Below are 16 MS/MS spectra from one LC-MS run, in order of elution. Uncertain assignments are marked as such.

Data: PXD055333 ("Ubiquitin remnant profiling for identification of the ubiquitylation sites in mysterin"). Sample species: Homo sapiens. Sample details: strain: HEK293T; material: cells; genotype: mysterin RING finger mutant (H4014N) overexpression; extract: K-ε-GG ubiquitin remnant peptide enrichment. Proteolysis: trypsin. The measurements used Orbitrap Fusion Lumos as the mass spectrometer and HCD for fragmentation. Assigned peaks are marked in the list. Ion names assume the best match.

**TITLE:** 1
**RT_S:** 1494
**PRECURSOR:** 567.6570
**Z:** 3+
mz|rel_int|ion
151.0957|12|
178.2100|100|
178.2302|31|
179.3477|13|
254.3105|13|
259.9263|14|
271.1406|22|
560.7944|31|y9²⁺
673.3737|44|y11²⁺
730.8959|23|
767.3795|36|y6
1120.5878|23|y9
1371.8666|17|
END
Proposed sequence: IK(+114.04)PKPQKPTHEQR (fairly confident)

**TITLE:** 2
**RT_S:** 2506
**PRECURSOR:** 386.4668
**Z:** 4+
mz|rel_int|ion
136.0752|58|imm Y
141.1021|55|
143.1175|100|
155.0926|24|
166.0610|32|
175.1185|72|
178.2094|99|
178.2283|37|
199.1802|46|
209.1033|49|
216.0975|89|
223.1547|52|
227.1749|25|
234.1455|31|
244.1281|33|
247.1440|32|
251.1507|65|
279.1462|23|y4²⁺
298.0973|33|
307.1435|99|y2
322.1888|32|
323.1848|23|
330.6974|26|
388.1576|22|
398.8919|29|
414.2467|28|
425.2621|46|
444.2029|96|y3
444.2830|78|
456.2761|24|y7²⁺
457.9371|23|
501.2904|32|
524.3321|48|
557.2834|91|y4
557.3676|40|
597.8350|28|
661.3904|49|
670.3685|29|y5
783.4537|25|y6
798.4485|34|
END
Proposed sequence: K(+114.04)YPEKLIIHC(+57.02)K (confident)
Likely also present: GLAHLHIHHVIHR, 4+, precursor 385.72. Ions: 175.1185: y1, 425.2621: y3, 524.3321: y4, 661.3904: y5, 798.4485: y6

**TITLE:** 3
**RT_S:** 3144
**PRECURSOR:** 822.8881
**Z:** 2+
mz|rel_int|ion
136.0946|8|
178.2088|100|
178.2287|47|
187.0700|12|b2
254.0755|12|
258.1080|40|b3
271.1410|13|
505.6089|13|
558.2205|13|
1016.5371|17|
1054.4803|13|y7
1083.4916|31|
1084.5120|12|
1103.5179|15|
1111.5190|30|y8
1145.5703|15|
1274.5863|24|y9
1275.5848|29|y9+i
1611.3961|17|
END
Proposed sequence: GEALYGYC(+57.02)NLK(+114.04)DK (leaning); alternatively GEALYGYC(+57.02)NLKDK(+114.04) (doubtful)
The doubt is over which residue is modified.

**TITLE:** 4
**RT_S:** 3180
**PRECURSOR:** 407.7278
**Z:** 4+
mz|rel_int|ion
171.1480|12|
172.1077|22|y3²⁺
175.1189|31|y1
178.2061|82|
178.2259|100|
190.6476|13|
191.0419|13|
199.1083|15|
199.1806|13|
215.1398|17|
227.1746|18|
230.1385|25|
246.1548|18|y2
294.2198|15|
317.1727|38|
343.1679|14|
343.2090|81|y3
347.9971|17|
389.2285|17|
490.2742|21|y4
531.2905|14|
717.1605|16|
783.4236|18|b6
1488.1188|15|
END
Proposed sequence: GRPTK(+114.04)EILEFPAR (fairly confident)

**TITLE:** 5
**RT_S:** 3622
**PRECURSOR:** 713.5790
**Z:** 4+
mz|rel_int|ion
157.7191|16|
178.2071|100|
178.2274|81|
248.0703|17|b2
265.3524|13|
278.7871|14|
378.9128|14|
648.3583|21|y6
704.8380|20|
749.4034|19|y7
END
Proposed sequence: SC(+57.02)SGVEFSTSGSSNTDTGK(+114.04)VTGTLETK (tentative)

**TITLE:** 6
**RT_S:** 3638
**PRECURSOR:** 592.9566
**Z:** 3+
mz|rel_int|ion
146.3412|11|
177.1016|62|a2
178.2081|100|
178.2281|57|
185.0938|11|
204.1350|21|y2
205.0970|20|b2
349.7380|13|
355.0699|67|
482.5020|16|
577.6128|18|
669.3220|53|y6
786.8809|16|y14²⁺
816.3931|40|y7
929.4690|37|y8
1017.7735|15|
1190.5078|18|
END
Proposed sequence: GFSGAGEK(+114.04)LFSSQYGK (fairly confident)

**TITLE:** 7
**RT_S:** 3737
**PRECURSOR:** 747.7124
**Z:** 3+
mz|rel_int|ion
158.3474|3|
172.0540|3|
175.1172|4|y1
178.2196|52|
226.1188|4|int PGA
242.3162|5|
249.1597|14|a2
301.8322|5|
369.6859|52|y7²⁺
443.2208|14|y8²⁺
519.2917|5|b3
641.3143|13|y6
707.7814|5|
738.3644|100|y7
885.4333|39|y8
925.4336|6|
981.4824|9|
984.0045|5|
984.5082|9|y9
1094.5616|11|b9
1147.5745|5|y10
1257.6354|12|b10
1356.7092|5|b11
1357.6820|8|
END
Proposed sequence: YIK(+114.04)QLGGGYYVFPGASHNR (fairly confident)

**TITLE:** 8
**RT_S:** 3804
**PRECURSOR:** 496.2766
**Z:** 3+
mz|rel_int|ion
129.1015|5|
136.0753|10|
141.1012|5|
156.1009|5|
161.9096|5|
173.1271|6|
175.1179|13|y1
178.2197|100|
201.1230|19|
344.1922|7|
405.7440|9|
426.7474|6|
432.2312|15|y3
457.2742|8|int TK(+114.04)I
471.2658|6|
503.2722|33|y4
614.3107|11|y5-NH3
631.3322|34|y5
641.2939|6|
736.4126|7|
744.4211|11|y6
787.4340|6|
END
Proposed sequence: QSLATK(+114.04)IQAAWR (fairly confident)

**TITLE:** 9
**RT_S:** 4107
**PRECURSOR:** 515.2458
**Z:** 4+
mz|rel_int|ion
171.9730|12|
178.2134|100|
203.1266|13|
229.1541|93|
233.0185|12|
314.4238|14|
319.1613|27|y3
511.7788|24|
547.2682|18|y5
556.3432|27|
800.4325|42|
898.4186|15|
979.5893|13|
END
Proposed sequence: DNPK(+114.04)IVHAFDMEDLGDK (tentative)

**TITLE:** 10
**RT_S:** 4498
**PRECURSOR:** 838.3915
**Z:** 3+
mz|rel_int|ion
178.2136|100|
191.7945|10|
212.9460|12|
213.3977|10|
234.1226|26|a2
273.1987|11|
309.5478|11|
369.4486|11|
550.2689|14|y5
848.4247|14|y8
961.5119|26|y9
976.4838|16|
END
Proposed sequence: NFDDATMK(+114.04)AGQC(+57.02)VIGLQMGTNK (tentative)

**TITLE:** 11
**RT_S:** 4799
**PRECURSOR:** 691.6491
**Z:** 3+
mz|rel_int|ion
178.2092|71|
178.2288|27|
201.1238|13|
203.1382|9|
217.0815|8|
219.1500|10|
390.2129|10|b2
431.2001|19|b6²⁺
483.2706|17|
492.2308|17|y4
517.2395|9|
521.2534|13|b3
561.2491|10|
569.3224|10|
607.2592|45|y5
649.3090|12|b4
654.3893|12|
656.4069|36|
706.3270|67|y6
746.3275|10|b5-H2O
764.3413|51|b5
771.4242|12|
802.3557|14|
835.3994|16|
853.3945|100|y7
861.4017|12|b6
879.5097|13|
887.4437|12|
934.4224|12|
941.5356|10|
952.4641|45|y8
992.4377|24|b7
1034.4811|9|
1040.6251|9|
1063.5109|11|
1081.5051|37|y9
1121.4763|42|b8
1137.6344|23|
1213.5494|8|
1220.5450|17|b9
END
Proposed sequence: K(+114.04)FMQDPMEVFVDDETK (confident)

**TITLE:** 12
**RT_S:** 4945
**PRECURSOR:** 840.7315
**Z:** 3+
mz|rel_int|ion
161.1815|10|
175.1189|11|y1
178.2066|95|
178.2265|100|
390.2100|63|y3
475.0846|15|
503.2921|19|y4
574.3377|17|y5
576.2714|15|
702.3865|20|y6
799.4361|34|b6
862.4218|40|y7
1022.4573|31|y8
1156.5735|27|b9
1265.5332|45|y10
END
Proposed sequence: K(+114.04)TLDQVLEDVDQC(+57.02)C(+57.02)QALSQR (confident)

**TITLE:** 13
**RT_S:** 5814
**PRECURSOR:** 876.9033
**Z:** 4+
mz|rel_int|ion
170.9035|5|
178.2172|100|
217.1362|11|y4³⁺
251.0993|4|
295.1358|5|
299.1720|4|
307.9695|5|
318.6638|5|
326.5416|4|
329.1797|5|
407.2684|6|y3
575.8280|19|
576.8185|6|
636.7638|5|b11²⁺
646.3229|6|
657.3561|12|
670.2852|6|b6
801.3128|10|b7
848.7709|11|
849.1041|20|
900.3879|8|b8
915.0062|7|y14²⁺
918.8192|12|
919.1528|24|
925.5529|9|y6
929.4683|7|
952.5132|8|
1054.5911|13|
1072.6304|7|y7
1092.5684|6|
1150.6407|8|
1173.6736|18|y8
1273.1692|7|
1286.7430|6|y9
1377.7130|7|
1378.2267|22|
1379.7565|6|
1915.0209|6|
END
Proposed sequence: LGHMAC(+57.02)MVENEC(+57.02)EDPSQETITFLYK(+114.04)FIK (fairly confident)

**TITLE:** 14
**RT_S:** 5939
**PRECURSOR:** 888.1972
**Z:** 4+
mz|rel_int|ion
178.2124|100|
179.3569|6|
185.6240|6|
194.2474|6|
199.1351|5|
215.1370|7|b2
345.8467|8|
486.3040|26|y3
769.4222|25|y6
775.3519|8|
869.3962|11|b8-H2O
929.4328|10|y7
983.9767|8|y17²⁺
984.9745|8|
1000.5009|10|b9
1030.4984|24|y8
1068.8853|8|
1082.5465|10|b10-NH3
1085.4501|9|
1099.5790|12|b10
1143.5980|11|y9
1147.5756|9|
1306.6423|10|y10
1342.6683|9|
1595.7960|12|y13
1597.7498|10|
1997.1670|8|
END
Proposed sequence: ITDNDIQSLVLEIEGTNVSTTYITC(+57.02)PADPK(+114.04)K (fairly confident)

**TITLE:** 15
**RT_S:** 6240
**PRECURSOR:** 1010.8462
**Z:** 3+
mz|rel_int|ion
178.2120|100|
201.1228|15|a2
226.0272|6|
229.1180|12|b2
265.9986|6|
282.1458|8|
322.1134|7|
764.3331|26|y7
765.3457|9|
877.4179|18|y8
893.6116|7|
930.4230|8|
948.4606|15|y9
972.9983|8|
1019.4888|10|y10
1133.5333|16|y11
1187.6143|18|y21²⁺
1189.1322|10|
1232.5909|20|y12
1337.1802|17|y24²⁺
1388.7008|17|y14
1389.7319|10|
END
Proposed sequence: DLEPTTPQEYILK(+114.04)GVVNAALGQEMGSR (fairly confident)

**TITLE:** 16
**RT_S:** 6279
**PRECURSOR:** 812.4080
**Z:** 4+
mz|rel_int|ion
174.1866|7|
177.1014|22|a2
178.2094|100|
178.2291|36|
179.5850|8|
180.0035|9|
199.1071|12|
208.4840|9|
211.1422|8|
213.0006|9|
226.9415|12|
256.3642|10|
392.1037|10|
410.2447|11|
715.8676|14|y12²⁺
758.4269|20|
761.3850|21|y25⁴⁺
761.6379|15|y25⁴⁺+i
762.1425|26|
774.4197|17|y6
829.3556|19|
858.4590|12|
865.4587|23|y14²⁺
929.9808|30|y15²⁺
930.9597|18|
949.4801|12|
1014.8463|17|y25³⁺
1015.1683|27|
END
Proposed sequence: GFPTDATLDDIK(+114.04)EWLEDKGQVLNIQMR (tentative)